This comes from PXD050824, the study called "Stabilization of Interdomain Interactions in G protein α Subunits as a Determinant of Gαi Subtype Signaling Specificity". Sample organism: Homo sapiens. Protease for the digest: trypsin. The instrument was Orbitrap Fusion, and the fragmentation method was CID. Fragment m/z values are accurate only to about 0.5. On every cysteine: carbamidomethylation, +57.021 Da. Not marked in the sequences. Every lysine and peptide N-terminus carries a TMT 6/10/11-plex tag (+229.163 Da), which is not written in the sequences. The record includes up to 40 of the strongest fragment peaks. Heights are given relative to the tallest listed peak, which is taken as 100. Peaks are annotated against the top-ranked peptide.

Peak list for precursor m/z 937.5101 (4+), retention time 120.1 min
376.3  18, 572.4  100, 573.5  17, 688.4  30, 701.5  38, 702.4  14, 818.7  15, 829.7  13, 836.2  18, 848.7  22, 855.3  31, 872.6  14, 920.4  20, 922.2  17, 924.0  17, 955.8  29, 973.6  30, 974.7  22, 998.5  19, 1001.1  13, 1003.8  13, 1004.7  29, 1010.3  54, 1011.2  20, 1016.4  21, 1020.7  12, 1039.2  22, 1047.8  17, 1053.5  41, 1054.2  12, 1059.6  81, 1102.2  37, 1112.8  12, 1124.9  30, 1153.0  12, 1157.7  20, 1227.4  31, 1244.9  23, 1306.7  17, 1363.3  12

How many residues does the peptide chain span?
30 residues long.

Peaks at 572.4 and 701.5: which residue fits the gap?
The peaks are 129.1 apart, matching glutamate (E) with residue mass 129.0.

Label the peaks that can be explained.
376.3 (y1), 572.4 (y3), 573.5 (y3 13C), 688.4 (b5), 701.5 (y4), 702.4 (y4 13C), 836.2 (y13^2), 848.7 (y5), 855.3 (b13^2), 872.6 (b7), 973.6 (b8), 974.7 (b8 13C), 1004.7 (y7-H2O), 1039.2 (b17^2), 1112.8 (b18^2), 1157.7 (b10), 1227.4 (b20^2), 1306.7 (b22^2), 1363.3 (b23^2)

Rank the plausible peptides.
GSVSQPSTPSPPKPTGIFQTSANSSFEPVK
Confidence in the match: 99%
Alternative assignments: none in contention

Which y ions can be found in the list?
y1, y3, y4, y5 and y13.

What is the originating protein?
Protein transport protein Sec16A (SEC16A, O15027), residues 586 to 615.

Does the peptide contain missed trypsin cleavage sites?
Count: 0.

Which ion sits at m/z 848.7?
m/z 848.7 is identified as y5, representing the last 5 residues (FEPVK), charge 1+.